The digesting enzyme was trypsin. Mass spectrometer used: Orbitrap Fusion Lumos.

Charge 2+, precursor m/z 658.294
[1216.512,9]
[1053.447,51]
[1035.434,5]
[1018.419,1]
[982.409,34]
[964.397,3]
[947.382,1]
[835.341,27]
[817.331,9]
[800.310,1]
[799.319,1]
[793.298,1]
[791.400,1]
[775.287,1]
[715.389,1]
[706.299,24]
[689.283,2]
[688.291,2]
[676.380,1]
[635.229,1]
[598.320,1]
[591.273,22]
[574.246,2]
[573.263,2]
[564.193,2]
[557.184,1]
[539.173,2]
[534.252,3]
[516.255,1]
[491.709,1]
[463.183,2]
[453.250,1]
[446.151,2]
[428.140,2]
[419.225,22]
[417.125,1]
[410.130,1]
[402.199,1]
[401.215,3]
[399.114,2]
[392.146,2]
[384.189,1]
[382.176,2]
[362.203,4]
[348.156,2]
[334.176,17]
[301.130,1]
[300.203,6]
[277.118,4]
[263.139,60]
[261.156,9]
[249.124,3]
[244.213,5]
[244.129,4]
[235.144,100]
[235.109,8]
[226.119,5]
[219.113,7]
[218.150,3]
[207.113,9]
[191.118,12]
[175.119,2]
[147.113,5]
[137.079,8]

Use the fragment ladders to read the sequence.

The precursor ion (m/z 658.294, charge 2+) has a neutral mass of 1314.573 Da.

y ladder (C-terminus first), start = water + proton (19.018):
y1 147.113: +128.095 = K
y2 261.156: +114.043 = N
y3 362.203: +101.047 = T
y4 419.225: +57.022 = G
y5 534.252: +115.027 = D
y6 591.273: +57.021 = G
y7 706.299: +115.026 = D
y8 835.341: +129.042 = E
y9 982.409: +147.068 = F
y10 1053.447: +71.038 = A
y11 1216.512: +163.065 = Y
Last y -> MH+ (whole peptide): 99.07 = V

b ladder from the N-terminus, baseline proton = 1.007:
b2 263.139: +262.132 = a gap that fits V + Y (order open)
b3 334.176: +71.037 = A

The matching sequence is VYAFEDGDGTNK, which has a calculated mass of 1314.573 Da.

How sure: 99%
Peak annotations: a2 (235.14), b2 (263.14), y10 (1053.45), y9 (982.41), y8 (835.34), y7 (706.30), y4 (419.23), y6 (591.27), b3 (334.18), int(AF-CO) (191.12), y2 (261.16), y8-H2O (817.33), y11 (1216.51), int(YA-CO) (207.11), int(YA) (235.11), int(AF) (219.11), y1 (147.11), y10-H2O (1035.43), y3 (362.20), int(FE) (277.12), y2-NH3 (244.13), y4-H2O (401.22), y5 (534.25), int(FE-CO) (249.12), y9-H2O (964.40), int(AFE) (348.16), y6-H2O (573.26), y7-H2O (688.29), int(YAF) (382.18), int(FED) (392.15), y6-NH3 (574.25), int(AFED) (463.18), y9 2+ (491.71), int(EDGD) (417.13), y4-NH3 (402.20)